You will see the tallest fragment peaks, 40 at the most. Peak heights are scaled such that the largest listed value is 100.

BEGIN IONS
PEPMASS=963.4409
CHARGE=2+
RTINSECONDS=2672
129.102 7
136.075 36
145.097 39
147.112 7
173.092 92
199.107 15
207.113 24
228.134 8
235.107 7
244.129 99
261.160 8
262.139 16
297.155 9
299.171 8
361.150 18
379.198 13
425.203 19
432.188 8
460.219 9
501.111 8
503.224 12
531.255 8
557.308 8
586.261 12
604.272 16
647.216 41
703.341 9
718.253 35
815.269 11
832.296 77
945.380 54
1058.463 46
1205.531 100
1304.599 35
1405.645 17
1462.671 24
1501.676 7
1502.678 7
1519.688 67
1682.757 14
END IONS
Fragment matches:
y1+ 147.112
y2+ 262.139
y3+ 425.203
y4+ 647.216
y5+ 718.253
y6+ 832.296
y7+ 945.380
y8+ 1058.463
y9+ 1205.531
y10+ 1304.599
y11+ 1405.645
y12+ 1462.671
y13+ 1519.688
y14+ 1682.757
b2+ 173.092
b3+ 244.129
b14+ 1501.676
y1-H2O+ 129.102
y6-NH3+ 815.269
y13-NH3+ 1502.678
b6-H2O+ 503.224
b7-H2O+ 604.272
a2+ 145.097
int AY-CO 207.113
int IN 228.134
int AY 235.107
int FL 261.160
int INA 299.171
int C(cys)YD 501.111
imm(Y) 136.075
Putative IDs:
  TAAYGGTVFLINAC(cys)YDK (90%)
Error: -1.4 ppm; Bonds covered: 15 of 16; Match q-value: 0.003; Order not shown by the fragments: T1-A2

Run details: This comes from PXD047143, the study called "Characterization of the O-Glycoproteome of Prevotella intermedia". Taxon: Prevotella intermedia ATCC 25611 = DSM 20706. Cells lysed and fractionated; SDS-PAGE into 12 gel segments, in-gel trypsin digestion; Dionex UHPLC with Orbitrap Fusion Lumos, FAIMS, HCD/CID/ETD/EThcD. Sample conditions: strain: ATCC 25611. Protein digestion was performed with trypsin. What were the spectra measured on? Orbitrap Fusion Lumos.